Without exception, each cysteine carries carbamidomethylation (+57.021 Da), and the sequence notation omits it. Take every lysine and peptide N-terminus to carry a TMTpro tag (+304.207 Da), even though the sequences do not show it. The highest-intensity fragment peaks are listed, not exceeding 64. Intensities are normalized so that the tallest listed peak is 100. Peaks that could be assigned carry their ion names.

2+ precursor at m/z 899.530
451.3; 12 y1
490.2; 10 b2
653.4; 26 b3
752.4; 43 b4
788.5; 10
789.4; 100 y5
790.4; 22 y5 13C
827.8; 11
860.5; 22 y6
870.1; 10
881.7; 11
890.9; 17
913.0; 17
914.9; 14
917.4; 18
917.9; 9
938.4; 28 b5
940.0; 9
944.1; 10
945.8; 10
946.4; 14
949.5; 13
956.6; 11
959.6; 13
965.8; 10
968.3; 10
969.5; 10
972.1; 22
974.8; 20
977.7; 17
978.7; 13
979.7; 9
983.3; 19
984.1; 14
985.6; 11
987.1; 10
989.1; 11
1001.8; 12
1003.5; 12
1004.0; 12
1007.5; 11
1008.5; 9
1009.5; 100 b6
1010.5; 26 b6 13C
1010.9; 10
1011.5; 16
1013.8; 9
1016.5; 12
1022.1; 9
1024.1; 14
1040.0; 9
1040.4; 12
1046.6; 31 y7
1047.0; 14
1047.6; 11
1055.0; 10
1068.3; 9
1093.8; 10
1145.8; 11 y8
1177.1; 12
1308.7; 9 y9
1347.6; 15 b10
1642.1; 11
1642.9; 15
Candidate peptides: {"NAYVWAPGALK": "confident, 99%"}
Chemical formula: C73[13C]14H134N16[15N]4O20
Theoretical neutral mass: 1797.0434 Da
Explained intensity: 43%
Bonds covered: 6 of 10
Taxon: Macaca mulatta
Observed mass: 1797.045 Da

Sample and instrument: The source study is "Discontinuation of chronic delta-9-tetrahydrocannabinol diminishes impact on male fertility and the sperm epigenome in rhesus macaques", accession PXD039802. The sample originates from Macaca mulatta. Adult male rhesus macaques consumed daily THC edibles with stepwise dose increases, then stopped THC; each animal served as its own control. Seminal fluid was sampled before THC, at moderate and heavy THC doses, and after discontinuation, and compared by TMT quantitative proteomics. Sample conditions: run type: fraction series; material: seminal fluid; mixed conditions: pre-THC, moderate THC, heavy THC and post-discontinuation samples plus pooled reference. Cleaved with trypsin. Tandem mass spectra were obtained on Orbitrap Fusion. Fragment masses are of low resolution, good to about 0.5 m/z.